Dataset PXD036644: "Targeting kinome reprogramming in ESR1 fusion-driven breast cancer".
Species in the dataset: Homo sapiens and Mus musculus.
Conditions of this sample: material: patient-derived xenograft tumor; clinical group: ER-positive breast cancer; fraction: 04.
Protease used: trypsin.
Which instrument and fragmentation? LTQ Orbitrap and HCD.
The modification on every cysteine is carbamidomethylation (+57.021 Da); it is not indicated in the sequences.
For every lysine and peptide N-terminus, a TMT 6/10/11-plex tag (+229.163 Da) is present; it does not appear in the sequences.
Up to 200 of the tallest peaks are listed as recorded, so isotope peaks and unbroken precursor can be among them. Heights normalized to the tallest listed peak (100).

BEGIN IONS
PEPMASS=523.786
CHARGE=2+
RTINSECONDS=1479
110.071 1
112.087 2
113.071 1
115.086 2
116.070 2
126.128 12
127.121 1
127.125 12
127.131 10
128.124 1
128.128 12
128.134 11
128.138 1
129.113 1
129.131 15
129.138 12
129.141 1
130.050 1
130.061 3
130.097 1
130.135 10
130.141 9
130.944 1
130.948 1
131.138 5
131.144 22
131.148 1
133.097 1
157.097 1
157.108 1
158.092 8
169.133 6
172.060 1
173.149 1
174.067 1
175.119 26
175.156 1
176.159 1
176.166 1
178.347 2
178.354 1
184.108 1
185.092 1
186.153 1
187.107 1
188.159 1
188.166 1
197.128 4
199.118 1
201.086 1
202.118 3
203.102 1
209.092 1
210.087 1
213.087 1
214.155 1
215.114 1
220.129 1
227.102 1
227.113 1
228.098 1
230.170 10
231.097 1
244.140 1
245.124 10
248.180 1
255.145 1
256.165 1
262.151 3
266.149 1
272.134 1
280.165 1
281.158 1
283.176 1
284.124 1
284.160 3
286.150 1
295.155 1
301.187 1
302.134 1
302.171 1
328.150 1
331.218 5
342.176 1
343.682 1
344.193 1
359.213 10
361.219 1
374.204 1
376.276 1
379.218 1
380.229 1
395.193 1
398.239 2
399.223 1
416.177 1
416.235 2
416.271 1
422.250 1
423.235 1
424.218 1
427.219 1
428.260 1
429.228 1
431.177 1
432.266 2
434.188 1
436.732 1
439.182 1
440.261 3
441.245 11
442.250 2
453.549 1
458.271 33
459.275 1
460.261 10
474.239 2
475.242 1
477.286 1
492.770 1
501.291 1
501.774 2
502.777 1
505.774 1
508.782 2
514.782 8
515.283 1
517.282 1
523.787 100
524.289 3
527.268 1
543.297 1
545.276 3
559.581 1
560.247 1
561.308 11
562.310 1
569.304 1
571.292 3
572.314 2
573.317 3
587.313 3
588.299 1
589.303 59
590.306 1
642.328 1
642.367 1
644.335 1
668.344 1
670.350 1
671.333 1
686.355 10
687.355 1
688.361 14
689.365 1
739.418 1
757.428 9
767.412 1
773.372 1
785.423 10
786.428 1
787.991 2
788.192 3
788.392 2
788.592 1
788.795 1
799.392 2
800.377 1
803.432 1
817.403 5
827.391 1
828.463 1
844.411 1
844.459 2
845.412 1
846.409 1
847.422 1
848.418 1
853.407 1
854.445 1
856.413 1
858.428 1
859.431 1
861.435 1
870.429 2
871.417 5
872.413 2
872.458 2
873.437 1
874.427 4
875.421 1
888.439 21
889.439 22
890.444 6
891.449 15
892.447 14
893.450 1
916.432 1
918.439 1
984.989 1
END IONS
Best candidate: ETEPVSR
Reliability: 99%
Not ruled out: none in contention
Modified residues: only the fixed ones | Elemental formula: C41[13C]4H76N11[15N]O16 | Monoisotopic mass: 1045.5607 Da | Explained intensity: 75% | Bonds covered: 6 of 6 | Source protein: Xaa-Pro aminopeptidase 1 (Xpnpep1, Q6P1B1) | Species: Mus musculus | Observed mass: 1045.557 Da | Order not fixed by the main ion series: none
Peak annotations: {"112.087": "imm R-NH3", "126.128": "reporter", "127.121": "reporter", "127.125": "reporter", "127.131": "reporter", "128.124": "reporter", "128.128": "reporter", "128.134": "reporter", "128.138": "reporter", "129.113": "imm R", "129.131": "reporter", "129.138": "reporter", "129.141": "reporter", "130.135": "reporter", "130.141": "reporter", "131.138": "reporter", "131.144": "reporter", "131.148": "reporter", "157.108": "y1-H2O+", "158.092": "y1-NH3+", "169.133": "internal-PV-CO", "175.119": "y1+", "187.107": "internal-VS", "197.128": "internal-PV", "203.102": "internal-TE-CO", "209.092": "internal-EP-H2O", "213.087": "internal-TE-H2O", "227.102": "internal-EP", "230.170": "whole tag", "231.097": "internal-TE", "244.140": "y2-H2O+", "245.124": "y2-NH3+", "262.151": "y2+", "266.149": "internal-PVS-H2O", "284.160": "internal-PVS", "328.150": "internal-TEP", "331.218": "a1+", "344.193": "y3-NH3+", "359.213": "b1+", "361.219": "y3+", "427.219": "internal-TEPV", "432.266": "a2+", "440.261": "y4-H2O+", "441.245": "y4-NH3+", "442.250": "y4-NH3+ isotope", "458.271": "y4+", "459.275": "y4+ isotope", "460.261": "b2+", "514.782": "prec-H2O++", "515.283": "prec-H2O++ isotope", "523.787": "prec++", "524.289": "prec++ isotope", "561.308": "a3+", "562.310": "a3+ isotope", "569.304": "y5-H2O+", "571.292": "b3-H2O+", "587.313": "y5+", "589.303": "b3+", "590.306": "b3+ isotope", "668.344": "b4-H2O+", "670.350": "y6-H2O+", "671.333": "y6-NH3+", "686.355": "b4+", "687.355": "b4+ isotope", "688.361": "y6+", "689.365": "y6+ isotope", "757.428": "a5+", "767.412": "b5-H2O+", "785.423": "b5+", "786.428": "b5+ isotope", "844.459": "a6+", "854.445": "b6-H2O+", "872.458": "b6+"}